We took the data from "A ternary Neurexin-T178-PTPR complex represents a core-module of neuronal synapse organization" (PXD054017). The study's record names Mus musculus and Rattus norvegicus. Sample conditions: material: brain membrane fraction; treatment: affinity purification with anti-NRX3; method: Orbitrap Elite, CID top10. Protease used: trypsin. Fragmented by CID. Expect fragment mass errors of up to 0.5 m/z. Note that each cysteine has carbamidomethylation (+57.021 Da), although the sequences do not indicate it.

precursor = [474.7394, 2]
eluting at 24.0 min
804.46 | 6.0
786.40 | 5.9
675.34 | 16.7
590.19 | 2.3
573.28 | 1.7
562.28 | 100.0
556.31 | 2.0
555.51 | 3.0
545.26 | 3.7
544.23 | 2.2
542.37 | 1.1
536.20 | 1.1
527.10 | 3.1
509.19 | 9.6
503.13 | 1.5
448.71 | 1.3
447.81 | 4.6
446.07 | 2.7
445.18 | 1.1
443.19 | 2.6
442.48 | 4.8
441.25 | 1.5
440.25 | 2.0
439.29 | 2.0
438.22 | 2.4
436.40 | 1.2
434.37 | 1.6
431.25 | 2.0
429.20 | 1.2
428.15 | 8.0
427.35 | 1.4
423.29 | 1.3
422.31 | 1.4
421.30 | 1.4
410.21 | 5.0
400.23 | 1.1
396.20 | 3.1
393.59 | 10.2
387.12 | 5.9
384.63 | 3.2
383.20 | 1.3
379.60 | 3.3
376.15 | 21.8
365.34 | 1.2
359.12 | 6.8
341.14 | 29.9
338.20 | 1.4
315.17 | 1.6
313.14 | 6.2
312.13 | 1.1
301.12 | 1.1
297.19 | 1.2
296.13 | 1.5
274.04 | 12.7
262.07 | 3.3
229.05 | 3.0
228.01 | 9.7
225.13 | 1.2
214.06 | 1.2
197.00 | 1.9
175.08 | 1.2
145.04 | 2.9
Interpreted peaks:
262.07: y2 +SR
376.15: y3 +N
562.28: y5 +SV
675.34: y6 +I
804.46: y7 +T(fo)
145.04: b2 +SG
274.04: b3 +T(fo)
387.12: b4 +I
544.23: y5-H2O
786.40: y7-H2O
393.59: y7-H2O++
Proposed sequence: SGT(fo)ISVNSR - 85% or other - 15%
PTMs: formylation on T3
Precursor mass error: -3.1 ppm